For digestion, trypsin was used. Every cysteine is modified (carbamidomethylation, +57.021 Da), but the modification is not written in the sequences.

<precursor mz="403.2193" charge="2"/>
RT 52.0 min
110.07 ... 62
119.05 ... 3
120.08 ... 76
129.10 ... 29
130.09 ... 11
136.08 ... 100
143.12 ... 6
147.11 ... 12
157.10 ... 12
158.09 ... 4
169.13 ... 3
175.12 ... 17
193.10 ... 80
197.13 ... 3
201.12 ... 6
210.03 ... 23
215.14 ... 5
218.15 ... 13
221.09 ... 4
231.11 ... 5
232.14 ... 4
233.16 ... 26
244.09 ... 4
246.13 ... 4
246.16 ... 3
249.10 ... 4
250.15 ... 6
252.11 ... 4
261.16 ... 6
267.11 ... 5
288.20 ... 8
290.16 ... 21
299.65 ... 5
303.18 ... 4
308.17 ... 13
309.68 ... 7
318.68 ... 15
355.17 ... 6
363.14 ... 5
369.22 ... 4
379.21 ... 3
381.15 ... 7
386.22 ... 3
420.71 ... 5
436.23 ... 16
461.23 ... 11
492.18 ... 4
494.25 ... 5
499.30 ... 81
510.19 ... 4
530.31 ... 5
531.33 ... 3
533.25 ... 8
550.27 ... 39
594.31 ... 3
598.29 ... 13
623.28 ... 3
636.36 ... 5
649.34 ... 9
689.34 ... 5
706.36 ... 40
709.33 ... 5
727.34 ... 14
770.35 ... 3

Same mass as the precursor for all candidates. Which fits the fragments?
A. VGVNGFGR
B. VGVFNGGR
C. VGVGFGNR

Option: A; peptide: VGVNGFGR.

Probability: 99%
What each peak is: {"120.08": "F immonium", "129.10": "a2", "157.10": "b2", "158.09": "y1-NH3", "175.12": "y1", "232.14": "y2", "379.21": "y3", "436.23": "y4", "533.25": "y5-NH3", "550.27": "y5", "649.34": "y6", "689.34": "y7-NH3", "706.36": "y7"}